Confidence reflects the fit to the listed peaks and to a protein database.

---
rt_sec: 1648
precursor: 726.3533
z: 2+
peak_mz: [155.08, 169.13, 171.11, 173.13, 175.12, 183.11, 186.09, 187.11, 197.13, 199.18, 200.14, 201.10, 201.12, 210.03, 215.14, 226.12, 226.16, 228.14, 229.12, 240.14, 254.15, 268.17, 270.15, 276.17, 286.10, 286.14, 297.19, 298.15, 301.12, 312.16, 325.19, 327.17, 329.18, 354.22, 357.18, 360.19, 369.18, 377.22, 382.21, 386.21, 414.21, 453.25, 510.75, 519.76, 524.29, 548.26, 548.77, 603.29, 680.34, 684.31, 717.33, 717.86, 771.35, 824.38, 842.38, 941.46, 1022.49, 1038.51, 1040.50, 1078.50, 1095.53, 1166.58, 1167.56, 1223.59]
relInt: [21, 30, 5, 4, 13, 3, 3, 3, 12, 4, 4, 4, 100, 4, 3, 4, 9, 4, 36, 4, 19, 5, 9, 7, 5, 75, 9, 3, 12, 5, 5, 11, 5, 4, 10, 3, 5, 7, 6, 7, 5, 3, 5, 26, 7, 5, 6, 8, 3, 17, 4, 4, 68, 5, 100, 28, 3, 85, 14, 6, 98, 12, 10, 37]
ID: DIGAGPVASC[+57.0215]FTTR (99%)
Monoisotopic mass: 1450.6875 Da | Bonds covered: 12 of 13 | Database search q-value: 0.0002 | Residues the ladder does not order: D1-I2
Interpreted peaks: 155.08 (int(GP)) | 169.13 (int(PV-CO)) | 171.11 (int(IG)) | 175.12 (y1) | 186.09 (int(GAG)) | 197.13 (int(PV)) | 201.12 (a2) | 226.12 (int(AGP)) | 229.12 (b2) | 254.15 (int(GPV)) | 268.17 (int(PVA)) | 276.17 (y2) | 286.14 (b3) | 325.19 (int(AGPV)) | 329.18 (a4) | 357.18 (b4) | 360.19 (y3-NH3) | 377.22 (y3) | 510.75 (y9-H2O 2+) | 519.76 (y9 2+) | 524.29 (y4) | 548.26 (y10 2+) | 548.77 (y10 2+ 13C) | 603.29 (y12-H2O 2+) | 684.31 (y5) | 771.35 (y6) | 824.38 (y7-H2O) | 842.38 (y7) | 941.46 (y8) | 1038.51 (y9) | 1078.50 (y10-NH3) | 1095.53 (y10) | 1223.59 (y12)

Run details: Conditions of this sample: organism: Plasmodium falciparum; strain: NF54; extract: streptavidin pull-down of biotinylated proteins; method: nanoLC-MS/MS Orbitrap Exploris 480 DDA positive mode. Digestion enzyme: trypsin. Ion dissociation was performed by HCD.